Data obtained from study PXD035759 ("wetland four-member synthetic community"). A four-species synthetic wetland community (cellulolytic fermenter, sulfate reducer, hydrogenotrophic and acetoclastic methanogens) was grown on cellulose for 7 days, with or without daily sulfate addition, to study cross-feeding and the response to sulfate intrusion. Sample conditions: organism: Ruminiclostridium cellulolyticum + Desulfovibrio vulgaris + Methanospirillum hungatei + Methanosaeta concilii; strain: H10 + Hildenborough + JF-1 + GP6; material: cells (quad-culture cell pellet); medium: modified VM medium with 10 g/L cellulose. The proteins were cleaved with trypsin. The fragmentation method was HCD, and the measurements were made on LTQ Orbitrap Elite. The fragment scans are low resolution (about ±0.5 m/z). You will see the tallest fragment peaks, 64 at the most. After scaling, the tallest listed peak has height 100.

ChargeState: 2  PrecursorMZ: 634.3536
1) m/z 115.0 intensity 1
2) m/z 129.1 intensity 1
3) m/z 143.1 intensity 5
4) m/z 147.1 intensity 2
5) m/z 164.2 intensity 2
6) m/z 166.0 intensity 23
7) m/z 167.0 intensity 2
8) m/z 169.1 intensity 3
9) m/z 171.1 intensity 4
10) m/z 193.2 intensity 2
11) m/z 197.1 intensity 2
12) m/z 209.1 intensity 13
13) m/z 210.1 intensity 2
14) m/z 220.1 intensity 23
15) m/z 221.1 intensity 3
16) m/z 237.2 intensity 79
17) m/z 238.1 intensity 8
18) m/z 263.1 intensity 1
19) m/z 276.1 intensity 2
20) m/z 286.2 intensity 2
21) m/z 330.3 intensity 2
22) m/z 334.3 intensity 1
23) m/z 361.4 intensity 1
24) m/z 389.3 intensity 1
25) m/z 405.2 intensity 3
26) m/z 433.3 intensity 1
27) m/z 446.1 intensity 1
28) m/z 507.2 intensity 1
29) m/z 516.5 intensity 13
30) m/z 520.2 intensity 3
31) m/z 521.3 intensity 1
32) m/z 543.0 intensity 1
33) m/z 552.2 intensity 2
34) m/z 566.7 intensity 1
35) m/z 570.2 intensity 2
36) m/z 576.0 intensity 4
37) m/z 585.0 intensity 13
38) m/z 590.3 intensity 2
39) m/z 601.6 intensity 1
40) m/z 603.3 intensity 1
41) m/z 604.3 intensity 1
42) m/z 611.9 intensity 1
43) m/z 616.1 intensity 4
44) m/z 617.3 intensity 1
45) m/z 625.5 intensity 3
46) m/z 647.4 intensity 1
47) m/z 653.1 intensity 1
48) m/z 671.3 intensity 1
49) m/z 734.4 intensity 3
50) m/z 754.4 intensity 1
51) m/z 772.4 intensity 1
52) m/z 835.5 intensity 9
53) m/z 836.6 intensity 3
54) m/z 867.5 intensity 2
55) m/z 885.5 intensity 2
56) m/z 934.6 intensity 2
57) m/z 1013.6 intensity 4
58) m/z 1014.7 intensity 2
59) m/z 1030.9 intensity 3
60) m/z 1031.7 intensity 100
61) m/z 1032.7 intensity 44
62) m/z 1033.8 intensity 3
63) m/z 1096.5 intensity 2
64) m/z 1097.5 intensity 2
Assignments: 147.1 = y1, 734.4 = y7, 835.5 = y8, 934.6 = y9, 1031.7 = y10, 585.0 = y11++, 237.2 = b2, 1013.6 = y10-H2O, 576.0 = y11-H2O++, 220.1 = b2-NH3, 209.1 = a2, 405.2 = a4, 516.5 = y10++ or b5-H2O, 625.5 = precursor-H2O++, 836.6 = y8 isotope, 1014.7 = y10-H2O isotope, 1032.7 = y10 isotope
Proposed peptide: VHPVTSGTQTLK
Match probability: 99%
Precursor error: -0.4 ppm; Intensity explained: 74%; Backbone bonds with an ion: 6 of 11; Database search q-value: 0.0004; Protein match: Tryptophan synthase beta chain (trpB, B8I0V2)